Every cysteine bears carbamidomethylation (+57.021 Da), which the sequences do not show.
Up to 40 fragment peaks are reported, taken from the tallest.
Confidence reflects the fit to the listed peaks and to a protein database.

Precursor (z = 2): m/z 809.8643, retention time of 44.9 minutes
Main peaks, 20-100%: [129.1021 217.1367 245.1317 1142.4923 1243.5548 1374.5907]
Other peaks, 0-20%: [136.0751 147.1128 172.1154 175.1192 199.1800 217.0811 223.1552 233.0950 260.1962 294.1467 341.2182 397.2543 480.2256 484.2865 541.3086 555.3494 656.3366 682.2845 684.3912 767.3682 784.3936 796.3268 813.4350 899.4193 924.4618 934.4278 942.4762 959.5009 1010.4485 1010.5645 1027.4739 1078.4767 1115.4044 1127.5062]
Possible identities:
#1 MIMTDQDQDGSHIK (prob. 99%)
Calculated mass: 1617.7127 Da; Error: +0.8 ppm; Backbone bonds with an ion: 11 of 13; Residues whose order the peaks leave open: M1-I2, T4-D5
Identified fragments: 147.1128 (y1) | 260.1962 (y2) | 397.2543 (y3) | 484.2865 (y4) | 541.3086 (y5) | 656.3366 (y6) | 784.3936 (y7) | 899.4193 (y8) | 1027.4739 (y9) | 1243.5548 (y11) | 1374.5907 (y12) | 245.1317 (b2) | 129.1021 (y1-H2O) | 767.3682 (y7-NH3) | 1010.4485 (y9-NH3) | 217.1367 (a2) | 217.0811 (internal-TD) | 233.0950 (internal-MT)

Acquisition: This sample is of Homo sapiens origin. The sample: clinical group: histologically normal; time: adult; material: ovary; extract: SDS-PAGE gel protein fractionation; method: gel fractionation, LTQ Orbitrap Elite; fraction: 06. Fragmentation was carried out by HCD.